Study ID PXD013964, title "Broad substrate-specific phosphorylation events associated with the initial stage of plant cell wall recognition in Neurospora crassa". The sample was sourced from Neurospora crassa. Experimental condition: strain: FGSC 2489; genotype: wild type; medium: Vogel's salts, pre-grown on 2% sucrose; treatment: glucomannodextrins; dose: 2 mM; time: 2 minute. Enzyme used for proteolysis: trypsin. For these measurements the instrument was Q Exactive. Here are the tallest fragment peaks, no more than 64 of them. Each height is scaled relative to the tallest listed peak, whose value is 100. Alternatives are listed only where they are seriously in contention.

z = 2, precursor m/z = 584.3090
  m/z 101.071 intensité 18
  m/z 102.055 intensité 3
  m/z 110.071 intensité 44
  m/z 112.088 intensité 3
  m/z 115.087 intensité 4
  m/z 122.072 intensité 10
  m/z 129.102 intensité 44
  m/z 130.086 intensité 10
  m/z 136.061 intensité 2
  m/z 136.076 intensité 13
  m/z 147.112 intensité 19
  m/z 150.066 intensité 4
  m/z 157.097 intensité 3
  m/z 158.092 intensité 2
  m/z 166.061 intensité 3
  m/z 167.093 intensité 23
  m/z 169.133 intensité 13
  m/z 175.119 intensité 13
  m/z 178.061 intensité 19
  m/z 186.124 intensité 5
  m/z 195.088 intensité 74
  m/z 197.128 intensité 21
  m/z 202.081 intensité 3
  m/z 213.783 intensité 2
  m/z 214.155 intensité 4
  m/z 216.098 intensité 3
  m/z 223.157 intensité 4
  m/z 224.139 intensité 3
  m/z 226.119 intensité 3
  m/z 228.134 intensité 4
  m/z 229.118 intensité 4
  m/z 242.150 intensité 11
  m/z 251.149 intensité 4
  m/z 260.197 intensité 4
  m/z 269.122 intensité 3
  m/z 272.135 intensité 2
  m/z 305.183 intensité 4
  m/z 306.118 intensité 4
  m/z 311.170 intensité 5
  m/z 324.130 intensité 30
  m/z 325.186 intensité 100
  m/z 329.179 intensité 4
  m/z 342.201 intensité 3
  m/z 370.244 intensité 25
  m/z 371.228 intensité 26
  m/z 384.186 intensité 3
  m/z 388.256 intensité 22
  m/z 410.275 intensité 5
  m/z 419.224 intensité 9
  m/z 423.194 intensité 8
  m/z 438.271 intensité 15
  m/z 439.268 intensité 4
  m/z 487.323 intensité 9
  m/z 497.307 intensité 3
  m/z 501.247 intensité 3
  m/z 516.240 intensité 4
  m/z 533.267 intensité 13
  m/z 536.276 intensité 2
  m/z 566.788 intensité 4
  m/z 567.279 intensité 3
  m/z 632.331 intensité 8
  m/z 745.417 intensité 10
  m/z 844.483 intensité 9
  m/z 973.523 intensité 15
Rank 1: GHEVLVNNGTK, 0.99
Chemical formula: C49H82N16O17
Matched intensity: 45%
Bonds covered: 8 of 10
Taxon: Neurospora crassa
Measured neutral mass: 1166.603 Da
Peak identities: 102.055 imm E, 110.071 imm H, 129.102 y(1)-H2O, 130.086 y(1)-NH3, 147.112 y(1), 167.093 a(2), 195.088 b(2), 305.183 y(3), 306.118 b(3)-H2O, 324.130 b(3), 342.201 int(EVL), 419.224 y(4), 423.194 b(4), 516.240 y(5)-NH3, 533.267 y(5), 536.276 b(5), 632.331 y(6), 745.417 y(7), 844.483 y(8), 973.523 y(9)